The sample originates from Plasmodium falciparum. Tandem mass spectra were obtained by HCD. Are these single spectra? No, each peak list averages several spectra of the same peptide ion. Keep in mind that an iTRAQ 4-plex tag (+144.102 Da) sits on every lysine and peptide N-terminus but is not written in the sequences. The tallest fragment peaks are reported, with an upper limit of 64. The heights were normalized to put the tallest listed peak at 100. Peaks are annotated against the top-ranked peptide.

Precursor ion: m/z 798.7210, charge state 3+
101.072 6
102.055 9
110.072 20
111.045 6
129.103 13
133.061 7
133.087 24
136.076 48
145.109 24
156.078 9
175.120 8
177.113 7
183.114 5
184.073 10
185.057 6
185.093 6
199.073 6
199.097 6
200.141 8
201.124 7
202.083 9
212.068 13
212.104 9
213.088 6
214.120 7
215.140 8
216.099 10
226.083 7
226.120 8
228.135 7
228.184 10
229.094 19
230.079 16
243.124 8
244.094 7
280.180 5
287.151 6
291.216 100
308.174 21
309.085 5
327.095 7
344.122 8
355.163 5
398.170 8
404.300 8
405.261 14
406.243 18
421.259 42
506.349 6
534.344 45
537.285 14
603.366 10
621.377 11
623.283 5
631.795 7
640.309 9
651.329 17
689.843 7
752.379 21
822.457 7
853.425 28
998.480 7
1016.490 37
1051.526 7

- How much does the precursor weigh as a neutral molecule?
  The m/z less the proton mass (1.00728), all multiplied by 3, is 2393.141 Da.

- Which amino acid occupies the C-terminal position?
  K = lysine.

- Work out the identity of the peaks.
  291.216 (y1); 406.243 (y2); 537.285 (y3); 651.329 (y4); 752.379 (y5); 853.425 (y6); 1016.490 (y7); 308.174 (b1); 421.259 (b2); 534.344 (b3); 621.377 (b4); 822.457 (b6); 1051.526 (b8); 998.480 (y7-H2O); 603.366 (b4-H2O); 280.180 (a1); 506.349 (a3); 183.114 (internal IS-H2O); 184.073 (internal SN-H2O); 201.124 (internal IS); 202.083 (internal SN); 214.120 (internal NV); 216.099 (internal TN); 229.094 (internal NN); 230.079 (internal ND); 344.122 (internal NND); 136.076 (imm(Y)); 145.109 (tag ion)

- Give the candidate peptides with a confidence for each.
  YIISSNNDNNVYTTNMDK
Estimated confidence: 99%
Other possibilities: n/a

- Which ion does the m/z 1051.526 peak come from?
  m/z 1051.526 is b8: the first 8 residues (YIISSNND), charge 1+.

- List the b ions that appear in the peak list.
  b1, b2, b3, b4, b6 and b8.

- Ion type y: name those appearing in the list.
  y1, y2, y3, y4, y5, y6 and y7.